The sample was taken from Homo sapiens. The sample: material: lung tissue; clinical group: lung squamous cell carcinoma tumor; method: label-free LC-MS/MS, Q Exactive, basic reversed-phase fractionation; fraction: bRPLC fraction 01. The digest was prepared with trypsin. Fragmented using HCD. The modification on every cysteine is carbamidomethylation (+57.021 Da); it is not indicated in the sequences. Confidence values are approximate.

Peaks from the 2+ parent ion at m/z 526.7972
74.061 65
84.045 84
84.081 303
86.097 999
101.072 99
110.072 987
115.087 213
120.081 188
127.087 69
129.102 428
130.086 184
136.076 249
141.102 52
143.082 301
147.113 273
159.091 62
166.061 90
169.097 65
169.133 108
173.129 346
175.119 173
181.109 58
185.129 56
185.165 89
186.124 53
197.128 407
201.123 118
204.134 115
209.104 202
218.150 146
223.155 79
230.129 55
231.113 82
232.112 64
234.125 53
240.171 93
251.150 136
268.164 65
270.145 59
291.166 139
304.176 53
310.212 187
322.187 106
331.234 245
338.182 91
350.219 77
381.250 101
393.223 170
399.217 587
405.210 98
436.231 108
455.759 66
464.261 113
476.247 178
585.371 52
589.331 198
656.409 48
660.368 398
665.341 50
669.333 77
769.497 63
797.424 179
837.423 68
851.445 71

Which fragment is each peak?
147.11,y1
204.13,y2
291.17,y3
405.21,y4
476.25,y5
589.33,y6
660.37,y7
797.42,y8
399.22,y8++
455.76,y9++
143.08,b1
393.22,b3
464.26,b4
129.10,y1-H2O
130.09,y1-NH3
186.12,y2-H2O
115.09,a1
181.11,internal-HA-CO
185.13,internal-AI
209.10,internal-HA
223.16,internal-IH-CO
251.15,internal-IH
322.19,internal-IHA
84.08,immonium K-NH3
86.10,immonium L/I
110.07,immonium H

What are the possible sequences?
[+43.0058]-VIHAIANSGK (almost certain, 99%)

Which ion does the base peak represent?
Identity of m/z 86.097: immonium L/I - the immonium ion of leucine or isoleucine.